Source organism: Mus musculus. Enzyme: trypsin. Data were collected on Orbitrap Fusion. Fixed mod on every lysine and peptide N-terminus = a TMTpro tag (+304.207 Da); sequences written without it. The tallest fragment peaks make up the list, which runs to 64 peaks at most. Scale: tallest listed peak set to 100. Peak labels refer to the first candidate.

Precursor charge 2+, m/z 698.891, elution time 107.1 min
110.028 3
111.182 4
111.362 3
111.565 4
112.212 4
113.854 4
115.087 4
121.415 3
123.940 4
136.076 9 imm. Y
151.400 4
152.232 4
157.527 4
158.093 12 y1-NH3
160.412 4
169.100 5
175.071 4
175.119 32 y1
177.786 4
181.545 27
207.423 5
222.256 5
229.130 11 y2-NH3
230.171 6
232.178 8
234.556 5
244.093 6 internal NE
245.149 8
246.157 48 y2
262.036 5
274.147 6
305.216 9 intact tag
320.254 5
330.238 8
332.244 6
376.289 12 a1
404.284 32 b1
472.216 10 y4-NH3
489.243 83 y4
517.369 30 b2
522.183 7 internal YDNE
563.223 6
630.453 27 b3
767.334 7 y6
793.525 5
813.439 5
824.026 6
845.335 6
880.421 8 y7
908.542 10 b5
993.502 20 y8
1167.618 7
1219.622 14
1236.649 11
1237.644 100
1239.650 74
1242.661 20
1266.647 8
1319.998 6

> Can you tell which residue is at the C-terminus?
Arginine, symbol R.

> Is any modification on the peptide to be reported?
No, none.

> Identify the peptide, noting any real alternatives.
VLIYDNEAR (99%)

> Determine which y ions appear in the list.
y1, y2, y4, y6, y7 and y8.

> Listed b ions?
b1, b2, b3 and b5.